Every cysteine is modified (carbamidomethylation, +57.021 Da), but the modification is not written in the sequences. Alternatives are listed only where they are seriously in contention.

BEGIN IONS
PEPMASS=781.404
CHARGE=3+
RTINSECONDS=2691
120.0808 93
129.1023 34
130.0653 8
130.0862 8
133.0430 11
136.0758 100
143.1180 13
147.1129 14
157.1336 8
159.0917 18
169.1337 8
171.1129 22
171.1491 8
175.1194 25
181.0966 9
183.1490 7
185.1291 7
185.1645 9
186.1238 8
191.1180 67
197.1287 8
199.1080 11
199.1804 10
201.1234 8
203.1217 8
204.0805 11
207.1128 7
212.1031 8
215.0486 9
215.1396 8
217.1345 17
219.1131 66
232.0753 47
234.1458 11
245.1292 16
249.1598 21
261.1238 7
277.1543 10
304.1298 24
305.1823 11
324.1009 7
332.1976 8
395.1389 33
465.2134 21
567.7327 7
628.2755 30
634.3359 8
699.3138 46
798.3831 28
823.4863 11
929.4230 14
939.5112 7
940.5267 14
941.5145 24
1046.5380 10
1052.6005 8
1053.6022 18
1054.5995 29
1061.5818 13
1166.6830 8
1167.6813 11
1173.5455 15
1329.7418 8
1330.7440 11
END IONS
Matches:
- MDKFSYAIGLGIGQNLLSMGAR 0.90
Intensity explained: 24% | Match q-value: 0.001
Explained peaks: 175.1194 y1, 261.1238 y5++, 634.3359 y6, 1046.5380 y10, 1329.7418 y13, 798.3831 b15++, 120.0808 imm(F), 136.0758 imm(Y), 1330.7440 y13 isotope

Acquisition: Proteins were digested with trypsin. How were the spectra acquired? On Q Exactive HF, using HCD.